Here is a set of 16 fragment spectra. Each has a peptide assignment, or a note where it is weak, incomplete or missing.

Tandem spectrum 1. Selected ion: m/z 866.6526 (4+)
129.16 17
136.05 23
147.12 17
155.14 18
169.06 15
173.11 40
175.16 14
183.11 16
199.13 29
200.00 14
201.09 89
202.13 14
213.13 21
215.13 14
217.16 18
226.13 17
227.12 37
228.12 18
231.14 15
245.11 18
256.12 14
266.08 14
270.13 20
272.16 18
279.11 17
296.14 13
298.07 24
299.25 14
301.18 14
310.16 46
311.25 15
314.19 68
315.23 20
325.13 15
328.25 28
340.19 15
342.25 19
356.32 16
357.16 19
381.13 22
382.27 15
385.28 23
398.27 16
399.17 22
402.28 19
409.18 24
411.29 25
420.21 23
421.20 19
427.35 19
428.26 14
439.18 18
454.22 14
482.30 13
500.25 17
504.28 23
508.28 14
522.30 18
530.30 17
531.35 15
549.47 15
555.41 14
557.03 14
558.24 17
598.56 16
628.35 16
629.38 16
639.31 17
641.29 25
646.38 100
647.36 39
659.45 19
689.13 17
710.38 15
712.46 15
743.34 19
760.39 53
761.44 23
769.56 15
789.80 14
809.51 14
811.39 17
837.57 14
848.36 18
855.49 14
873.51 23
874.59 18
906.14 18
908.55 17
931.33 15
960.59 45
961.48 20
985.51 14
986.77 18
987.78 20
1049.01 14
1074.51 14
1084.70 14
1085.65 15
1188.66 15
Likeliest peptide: no peptide assigned

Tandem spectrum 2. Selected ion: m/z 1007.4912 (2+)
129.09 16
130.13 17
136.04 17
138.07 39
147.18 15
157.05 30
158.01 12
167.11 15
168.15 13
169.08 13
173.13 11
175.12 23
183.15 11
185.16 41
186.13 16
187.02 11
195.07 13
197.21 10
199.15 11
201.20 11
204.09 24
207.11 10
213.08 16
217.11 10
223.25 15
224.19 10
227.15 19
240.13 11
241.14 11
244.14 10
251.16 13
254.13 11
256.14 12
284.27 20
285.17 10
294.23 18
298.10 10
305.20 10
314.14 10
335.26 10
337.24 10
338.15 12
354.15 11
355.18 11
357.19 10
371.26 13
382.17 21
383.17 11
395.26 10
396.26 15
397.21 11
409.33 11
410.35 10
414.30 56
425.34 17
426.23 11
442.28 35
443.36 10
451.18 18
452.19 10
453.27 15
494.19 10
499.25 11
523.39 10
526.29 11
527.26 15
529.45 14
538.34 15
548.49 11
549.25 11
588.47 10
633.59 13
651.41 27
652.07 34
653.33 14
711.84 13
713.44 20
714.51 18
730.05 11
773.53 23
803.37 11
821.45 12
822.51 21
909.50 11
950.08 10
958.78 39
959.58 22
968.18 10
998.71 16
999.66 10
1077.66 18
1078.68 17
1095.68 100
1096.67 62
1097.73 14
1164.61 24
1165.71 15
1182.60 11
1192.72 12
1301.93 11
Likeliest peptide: AIVSPFHS[Phospho]PPSTPSSPGIR (confidence 98%)
Modified residues: phosphorylation on S8
Monoisotopic mass: 2012.9721 Da
Bonds covered: 8 of 18
Annotated peaks: y1 175.12, y4 442.28, y5 529.45, y7 713.44, y11 1095.68, y15++ 822.51, b2 185.16, b3 284.27, b4 371.26, y12-H3PO4 1164.61, b2-H2O 167.11, b8-H3PO4 821.45, b11-H2O 1182.60, a3 256.14, a2 or y1-H2O 157.05, prec-H3PO4++ 958.78, y4 M+1 443.36, y11 M+1 1096.67, y12-H3PO4 M+1 1165.71

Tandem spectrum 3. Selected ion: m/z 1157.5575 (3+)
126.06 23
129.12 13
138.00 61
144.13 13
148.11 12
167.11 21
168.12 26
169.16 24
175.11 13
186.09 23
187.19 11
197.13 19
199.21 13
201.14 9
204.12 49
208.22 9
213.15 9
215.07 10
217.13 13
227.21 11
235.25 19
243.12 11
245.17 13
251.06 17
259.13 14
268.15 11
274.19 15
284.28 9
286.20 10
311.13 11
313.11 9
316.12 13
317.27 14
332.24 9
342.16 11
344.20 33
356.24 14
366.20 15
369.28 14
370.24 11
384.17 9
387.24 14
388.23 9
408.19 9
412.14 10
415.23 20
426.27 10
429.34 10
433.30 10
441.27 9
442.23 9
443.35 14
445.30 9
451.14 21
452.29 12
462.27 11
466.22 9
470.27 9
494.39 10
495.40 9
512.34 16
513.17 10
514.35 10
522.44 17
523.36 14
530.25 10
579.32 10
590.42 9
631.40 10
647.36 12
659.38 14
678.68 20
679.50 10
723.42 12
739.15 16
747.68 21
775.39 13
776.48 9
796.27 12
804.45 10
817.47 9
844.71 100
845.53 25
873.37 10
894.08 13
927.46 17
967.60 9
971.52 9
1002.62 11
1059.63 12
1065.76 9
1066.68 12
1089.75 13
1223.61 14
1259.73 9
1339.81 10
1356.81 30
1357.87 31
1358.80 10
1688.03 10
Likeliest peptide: not identified

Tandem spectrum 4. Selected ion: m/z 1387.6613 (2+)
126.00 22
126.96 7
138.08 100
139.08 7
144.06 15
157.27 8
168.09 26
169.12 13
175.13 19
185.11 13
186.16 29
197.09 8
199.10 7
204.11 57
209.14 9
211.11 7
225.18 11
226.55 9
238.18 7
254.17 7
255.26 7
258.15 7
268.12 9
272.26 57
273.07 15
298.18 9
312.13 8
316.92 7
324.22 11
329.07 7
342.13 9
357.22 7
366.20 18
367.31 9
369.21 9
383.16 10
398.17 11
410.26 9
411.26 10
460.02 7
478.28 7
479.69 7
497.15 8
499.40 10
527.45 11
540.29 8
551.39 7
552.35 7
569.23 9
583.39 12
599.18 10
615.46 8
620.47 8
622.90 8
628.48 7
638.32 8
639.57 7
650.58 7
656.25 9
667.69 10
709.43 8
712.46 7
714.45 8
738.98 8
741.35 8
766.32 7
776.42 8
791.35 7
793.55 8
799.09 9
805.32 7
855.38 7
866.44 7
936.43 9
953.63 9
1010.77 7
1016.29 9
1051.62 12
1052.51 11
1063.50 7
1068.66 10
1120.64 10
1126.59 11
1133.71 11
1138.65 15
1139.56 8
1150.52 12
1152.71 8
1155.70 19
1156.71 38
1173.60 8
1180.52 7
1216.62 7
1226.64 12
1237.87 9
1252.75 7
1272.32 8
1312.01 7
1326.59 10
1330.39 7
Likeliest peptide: not identified

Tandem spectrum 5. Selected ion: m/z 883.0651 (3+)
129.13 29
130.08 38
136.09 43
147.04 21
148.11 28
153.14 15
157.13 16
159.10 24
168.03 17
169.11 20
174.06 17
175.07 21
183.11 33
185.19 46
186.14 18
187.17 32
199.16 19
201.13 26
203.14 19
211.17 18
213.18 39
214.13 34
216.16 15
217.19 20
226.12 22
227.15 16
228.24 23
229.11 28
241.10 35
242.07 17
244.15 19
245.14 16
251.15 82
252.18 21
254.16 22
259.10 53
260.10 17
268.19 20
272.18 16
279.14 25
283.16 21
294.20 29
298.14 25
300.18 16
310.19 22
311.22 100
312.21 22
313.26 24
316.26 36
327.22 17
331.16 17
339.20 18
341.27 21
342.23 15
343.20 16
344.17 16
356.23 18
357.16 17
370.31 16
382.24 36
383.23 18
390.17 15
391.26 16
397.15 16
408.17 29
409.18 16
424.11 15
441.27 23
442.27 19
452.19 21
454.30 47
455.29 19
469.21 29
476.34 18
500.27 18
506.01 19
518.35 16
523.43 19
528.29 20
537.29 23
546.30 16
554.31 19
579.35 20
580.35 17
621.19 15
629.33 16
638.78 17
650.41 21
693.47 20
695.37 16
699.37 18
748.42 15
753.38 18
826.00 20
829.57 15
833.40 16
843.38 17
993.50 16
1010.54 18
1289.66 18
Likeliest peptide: not identified

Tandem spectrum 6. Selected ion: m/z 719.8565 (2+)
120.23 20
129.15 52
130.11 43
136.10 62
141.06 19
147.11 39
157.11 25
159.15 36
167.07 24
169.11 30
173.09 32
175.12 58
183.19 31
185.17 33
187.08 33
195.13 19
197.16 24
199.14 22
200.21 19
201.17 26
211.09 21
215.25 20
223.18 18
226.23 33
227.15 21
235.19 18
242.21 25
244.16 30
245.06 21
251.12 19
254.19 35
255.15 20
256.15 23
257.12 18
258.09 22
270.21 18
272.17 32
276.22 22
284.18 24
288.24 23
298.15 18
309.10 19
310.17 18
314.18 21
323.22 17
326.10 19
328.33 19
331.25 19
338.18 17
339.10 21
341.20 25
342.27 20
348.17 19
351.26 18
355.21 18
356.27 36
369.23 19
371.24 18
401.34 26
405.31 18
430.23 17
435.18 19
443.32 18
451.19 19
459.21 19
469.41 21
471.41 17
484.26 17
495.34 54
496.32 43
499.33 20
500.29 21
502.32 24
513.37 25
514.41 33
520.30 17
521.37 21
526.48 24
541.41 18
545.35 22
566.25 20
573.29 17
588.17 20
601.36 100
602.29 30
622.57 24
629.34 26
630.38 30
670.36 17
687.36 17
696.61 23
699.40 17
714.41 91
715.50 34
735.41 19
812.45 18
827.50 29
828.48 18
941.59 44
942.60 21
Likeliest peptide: ASLQNLLSAS[Phospho]QAR (confidence 85%); alternatively ASLQNLLS[Phospho]ASQAR (confidence 15%)
Modified residues: phosphorylation on S10
Monoisotopic mass: 1437.6977 Da
Bonds covered: 6 of 12
Annotated peaks (best match): y1 175.12, y4 541.41, y6 699.40, y7 812.45, b2 159.15, b3 272.17, y1-H2O 157.11, y3-H2O 356.27, y4-H3PO4 443.32, y6-H3PO4 601.36, y7-H3PO4 714.41, y9-H3PO4 941.59, b2-H2O 141.06, b3-H2O 254.19, a3 244.16, b5 or y5-H3PO4 514.41, b8 or y8-H3PO4 827.50, y6-H3PO4 M+1 602.29, y7-H3PO4 M+1 715.50, y9-H3PO4 M+1 942.60

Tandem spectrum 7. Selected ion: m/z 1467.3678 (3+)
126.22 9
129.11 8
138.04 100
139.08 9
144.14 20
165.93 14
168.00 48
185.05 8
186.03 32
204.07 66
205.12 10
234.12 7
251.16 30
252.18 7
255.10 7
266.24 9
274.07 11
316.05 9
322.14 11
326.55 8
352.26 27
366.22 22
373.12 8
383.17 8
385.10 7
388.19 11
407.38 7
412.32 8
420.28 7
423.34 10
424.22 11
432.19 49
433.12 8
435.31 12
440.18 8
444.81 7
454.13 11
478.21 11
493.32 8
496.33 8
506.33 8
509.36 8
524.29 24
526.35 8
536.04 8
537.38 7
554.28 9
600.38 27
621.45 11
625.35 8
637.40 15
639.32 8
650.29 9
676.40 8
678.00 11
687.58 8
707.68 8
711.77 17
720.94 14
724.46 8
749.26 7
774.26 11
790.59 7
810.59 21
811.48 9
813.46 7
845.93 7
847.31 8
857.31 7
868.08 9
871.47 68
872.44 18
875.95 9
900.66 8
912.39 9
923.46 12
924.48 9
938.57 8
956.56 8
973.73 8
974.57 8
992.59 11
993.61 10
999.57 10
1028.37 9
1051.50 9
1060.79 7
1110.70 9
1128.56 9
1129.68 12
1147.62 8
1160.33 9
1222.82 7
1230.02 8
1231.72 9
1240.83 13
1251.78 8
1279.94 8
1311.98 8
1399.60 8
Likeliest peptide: no confident match

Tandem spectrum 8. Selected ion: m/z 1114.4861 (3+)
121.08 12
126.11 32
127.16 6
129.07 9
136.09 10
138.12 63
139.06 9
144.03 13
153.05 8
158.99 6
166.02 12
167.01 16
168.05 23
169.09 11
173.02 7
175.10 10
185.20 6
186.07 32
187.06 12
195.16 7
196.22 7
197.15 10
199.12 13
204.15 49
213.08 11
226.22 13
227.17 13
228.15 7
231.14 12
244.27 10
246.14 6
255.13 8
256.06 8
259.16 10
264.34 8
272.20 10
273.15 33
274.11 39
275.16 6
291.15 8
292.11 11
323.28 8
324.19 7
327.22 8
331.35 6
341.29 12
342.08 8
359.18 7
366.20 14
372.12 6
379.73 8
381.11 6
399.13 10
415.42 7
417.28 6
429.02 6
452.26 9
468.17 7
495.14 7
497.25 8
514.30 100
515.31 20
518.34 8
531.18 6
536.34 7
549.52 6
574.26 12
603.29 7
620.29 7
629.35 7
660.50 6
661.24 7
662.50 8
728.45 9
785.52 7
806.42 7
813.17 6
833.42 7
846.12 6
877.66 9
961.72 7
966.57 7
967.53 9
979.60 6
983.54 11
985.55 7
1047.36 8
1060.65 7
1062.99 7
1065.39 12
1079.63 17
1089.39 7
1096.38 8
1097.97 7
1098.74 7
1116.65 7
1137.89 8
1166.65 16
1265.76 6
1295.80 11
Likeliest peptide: unidentified

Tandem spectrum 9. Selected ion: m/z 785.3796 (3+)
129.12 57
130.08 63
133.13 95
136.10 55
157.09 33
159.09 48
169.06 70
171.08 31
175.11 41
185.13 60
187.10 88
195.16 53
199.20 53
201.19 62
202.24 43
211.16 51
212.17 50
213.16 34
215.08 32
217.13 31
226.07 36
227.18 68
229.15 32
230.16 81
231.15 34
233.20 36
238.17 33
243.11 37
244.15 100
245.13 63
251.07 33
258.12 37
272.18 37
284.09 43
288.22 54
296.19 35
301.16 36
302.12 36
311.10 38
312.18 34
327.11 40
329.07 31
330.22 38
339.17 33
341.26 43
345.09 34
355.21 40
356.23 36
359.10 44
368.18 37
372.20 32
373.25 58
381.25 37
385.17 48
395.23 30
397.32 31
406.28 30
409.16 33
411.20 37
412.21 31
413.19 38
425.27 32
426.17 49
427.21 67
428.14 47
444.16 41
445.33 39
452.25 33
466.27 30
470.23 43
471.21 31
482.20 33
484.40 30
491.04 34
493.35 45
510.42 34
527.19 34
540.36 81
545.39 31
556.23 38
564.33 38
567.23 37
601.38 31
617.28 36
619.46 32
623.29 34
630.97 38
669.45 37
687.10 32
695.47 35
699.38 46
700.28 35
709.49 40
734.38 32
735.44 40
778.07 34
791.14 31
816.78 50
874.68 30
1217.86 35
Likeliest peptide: no peptide assigned

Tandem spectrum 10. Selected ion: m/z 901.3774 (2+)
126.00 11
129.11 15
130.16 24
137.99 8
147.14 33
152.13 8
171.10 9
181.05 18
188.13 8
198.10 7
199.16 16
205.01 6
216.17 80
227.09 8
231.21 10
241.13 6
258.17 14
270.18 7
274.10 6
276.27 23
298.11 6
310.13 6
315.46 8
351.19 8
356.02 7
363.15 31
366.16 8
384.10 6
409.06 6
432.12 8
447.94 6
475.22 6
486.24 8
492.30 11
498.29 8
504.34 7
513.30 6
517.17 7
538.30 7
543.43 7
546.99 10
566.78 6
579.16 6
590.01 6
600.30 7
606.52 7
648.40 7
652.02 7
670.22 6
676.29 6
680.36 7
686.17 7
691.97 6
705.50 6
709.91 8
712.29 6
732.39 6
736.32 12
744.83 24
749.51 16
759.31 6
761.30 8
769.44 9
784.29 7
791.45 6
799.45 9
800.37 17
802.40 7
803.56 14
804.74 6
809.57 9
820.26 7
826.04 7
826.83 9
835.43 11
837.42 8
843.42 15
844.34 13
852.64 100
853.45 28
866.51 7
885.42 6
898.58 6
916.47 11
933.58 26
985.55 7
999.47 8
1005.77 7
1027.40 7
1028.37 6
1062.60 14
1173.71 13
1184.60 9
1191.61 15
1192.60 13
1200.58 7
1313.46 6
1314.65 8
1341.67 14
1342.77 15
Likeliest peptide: SQVS[Phospho]EEEGREVESEK (confidence 99%)
Modified residues: phosphorylation on S4
Monoisotopic mass: 1800.7415 Da
Bonds covered: 8 of 14
Annotated peaks: y1 147.14, y2 276.27, y3 363.15, y4 492.30, y8 933.58, y9 1062.60, y10 1191.61, b2 216.17, y1-H2O 129.11, y1-NH3 130.16, y2-H2O 258.17, y4-NH3 475.22, y8-NH3 916.47, b2-H2O 198.10, b2-NH3 199.16, b3-NH3 298.11, b4-H3PO4 384.10, b5-H3PO4 513.30, b12-H3PO4 1341.67, a2 188.13, a6 712.29, prec-H3PO4++ 852.64, y10 M+1 1192.60

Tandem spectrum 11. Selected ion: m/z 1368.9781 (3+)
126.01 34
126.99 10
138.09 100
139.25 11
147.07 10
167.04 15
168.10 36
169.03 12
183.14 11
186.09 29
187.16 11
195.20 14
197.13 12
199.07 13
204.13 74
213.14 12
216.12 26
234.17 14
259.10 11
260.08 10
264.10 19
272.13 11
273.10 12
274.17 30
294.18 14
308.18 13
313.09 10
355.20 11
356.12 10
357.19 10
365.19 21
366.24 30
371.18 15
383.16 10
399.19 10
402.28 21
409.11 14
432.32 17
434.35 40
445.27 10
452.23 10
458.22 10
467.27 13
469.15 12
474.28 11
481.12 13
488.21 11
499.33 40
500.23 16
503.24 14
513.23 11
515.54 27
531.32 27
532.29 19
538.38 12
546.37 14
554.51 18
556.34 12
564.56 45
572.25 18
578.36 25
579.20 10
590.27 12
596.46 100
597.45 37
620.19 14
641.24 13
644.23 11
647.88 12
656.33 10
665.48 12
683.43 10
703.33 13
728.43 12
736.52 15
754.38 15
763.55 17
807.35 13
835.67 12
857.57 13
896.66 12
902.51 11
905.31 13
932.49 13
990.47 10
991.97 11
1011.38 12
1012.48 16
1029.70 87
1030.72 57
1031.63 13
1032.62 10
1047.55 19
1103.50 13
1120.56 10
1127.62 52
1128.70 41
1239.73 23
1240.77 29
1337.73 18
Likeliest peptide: unknown

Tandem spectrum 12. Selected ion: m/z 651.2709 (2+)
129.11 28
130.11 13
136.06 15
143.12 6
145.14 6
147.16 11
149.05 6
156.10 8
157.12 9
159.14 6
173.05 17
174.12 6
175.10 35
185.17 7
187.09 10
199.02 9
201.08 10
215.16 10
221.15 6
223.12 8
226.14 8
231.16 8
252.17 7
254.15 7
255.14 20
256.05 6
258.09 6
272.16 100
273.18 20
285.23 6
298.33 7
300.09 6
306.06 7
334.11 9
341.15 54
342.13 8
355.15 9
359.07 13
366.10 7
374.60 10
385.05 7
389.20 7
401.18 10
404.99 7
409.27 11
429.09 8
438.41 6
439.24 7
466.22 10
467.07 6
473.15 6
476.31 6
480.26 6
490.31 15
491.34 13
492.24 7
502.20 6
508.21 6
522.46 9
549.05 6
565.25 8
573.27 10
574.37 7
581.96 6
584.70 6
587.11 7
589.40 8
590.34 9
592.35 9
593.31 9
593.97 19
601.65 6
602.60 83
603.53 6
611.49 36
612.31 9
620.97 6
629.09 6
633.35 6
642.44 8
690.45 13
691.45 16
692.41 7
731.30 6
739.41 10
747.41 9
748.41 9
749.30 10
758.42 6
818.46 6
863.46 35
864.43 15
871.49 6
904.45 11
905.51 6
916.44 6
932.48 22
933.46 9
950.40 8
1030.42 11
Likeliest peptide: RDS[Phospho]PSFMEPR (confidence 95%); alternatively RDSPS[Phospho]FMEPR (confidence 5%)
Modified residues: phosphorylation on S3
Monoisotopic mass: 1300.5271 Da
Bonds covered: 4 of 9
Annotated peaks (best match): y1 175.10, y3 401.18, y7 863.46, y9++ 573.27, b3 439.24, y1-H2O 157.12, y6-NH3 749.30, b3-H3PO4 341.15, a1 129.11, a4 508.21, b2-NH3 or y2-NH3 255.14, y2 or b2 272.16, y8-H3PO4 or b8-H3PO4 932.48, y8 or b8 1030.42, prec-H3PO4++ 602.60, y7 M+1 864.43

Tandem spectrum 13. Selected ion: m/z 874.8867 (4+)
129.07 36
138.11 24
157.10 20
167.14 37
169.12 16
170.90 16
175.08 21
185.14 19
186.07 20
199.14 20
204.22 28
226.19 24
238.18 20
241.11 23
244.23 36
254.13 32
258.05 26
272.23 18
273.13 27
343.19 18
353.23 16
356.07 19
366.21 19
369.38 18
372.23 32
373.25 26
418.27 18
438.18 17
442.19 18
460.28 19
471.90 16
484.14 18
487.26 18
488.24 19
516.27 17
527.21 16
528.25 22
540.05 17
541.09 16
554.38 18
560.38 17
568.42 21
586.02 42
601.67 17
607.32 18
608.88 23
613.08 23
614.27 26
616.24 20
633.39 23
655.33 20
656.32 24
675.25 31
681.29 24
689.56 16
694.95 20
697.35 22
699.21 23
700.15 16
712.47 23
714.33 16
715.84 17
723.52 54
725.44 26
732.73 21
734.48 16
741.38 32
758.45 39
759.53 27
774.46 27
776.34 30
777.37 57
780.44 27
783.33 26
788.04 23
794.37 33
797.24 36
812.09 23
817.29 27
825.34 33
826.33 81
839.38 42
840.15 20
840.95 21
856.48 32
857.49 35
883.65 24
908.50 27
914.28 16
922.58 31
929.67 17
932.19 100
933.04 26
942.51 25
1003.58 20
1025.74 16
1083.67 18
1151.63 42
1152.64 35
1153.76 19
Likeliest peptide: no peptide assigned

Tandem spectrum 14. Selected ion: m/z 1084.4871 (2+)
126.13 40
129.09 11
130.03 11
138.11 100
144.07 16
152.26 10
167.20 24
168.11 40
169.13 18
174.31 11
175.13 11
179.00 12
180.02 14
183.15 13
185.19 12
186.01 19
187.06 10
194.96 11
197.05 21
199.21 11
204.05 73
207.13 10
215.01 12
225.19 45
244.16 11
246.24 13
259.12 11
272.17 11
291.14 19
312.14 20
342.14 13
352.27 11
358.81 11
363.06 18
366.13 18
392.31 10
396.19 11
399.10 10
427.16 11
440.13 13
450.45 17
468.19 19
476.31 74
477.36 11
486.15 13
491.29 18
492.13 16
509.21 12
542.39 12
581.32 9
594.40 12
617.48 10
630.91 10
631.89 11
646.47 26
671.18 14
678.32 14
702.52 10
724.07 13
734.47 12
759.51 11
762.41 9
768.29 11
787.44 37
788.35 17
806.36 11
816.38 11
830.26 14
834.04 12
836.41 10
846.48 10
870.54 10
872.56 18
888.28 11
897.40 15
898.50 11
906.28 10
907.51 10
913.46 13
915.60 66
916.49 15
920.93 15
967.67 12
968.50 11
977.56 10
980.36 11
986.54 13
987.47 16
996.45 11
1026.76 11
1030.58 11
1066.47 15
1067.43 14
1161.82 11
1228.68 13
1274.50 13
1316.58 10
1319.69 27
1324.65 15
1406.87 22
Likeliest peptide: HSSSS[Phospho]PVSGTMDKPVDLSTR (confidence 90%); alternatively HSSSSPVS[Phospho]GTMDKPVDLSTR (confidence 5%)
Modified residues: phosphorylation on S5
Monoisotopic mass: 2166.9617 Da
Bonds covered: 12 of 19
Annotated peaks (best match): y1 175.13, y4 476.31, y7 787.44, y8 915.60, y9 1030.58, y10++ 581.32, y11++ 631.89, y12 1319.69, y13 1406.87, b2 225.19, b3 312.14, b4 399.10, b7 762.41, b9 906.28, y2-NH3 259.12, b2-H2O 207.13, b5-H3PO4 468.19, b9-H2O 888.28, a2 197.05, y4 M+1 477.36, y7 M+1 788.35, y8 M+1 916.49

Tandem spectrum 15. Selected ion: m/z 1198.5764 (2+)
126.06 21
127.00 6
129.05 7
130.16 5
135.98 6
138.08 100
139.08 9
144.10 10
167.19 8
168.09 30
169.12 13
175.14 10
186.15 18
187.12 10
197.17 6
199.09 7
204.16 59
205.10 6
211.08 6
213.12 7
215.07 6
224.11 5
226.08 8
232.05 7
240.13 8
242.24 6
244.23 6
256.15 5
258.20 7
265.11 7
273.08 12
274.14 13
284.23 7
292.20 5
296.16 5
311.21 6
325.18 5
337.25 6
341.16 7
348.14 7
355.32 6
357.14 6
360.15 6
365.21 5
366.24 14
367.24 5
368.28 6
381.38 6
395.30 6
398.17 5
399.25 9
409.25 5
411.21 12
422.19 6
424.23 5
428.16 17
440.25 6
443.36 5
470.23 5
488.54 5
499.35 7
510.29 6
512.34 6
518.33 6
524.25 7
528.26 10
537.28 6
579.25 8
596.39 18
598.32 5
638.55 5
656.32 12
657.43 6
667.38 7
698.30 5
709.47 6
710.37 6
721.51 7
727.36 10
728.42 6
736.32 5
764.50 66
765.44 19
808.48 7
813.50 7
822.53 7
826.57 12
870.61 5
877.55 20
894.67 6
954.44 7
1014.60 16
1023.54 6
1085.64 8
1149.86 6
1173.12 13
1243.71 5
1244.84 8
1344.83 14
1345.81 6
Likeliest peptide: S[Phospho]PTMEQAVQTASAHLPAPAPVGR (confidence 98%)
Modified residues: phosphorylation on S1
Monoisotopic mass: 2395.1355 Da
Bonds covered: 13 of 22
Annotated peaks: y1 175.14, y4 428.16, y5 499.35, y6 596.39, y7 667.38, y8 764.50, y9 877.55, y10 1014.60, y11 1085.64, y13 1243.71, y14 1344.83, b2 265.11, b3 366.24, y4-NH3 411.21, b2-H3PO4 167.19, b3-H2O 348.14, b4-H3PO4 399.25, b5-H3PO4 528.26, b6-H3PO4 656.32, b6-H2O 736.32, b7-H3PO4 727.36, b9-H3PO4 954.44, a5 598.32, b6-H3PO4 M+1 657.43, b7-H3PO4 M+1 728.42, y8 M+1 765.44, y14 M+1 1345.81

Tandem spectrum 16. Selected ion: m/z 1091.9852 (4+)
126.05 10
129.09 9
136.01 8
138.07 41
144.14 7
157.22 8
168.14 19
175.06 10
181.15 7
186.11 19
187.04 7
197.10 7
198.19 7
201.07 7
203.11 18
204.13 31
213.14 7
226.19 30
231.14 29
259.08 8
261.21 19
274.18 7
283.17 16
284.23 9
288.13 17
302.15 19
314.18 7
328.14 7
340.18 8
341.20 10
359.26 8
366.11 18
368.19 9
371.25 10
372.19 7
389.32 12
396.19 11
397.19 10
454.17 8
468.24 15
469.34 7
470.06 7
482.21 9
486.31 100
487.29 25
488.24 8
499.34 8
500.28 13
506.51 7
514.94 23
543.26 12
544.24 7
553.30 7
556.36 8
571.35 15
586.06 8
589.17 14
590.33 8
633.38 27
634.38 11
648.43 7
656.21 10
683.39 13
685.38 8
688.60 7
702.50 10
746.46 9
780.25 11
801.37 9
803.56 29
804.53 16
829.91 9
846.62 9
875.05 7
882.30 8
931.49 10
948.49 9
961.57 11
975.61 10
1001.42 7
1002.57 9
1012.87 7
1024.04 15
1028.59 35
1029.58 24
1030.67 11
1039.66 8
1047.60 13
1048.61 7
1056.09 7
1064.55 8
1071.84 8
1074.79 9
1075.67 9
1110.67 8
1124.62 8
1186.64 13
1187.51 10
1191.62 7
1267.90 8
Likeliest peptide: no reliable match

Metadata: Origin (species): Mus musculus. Instrument: Orbitrap Fusion Lumos. Fragment masses are of low resolution, good to about 0.5 m/z.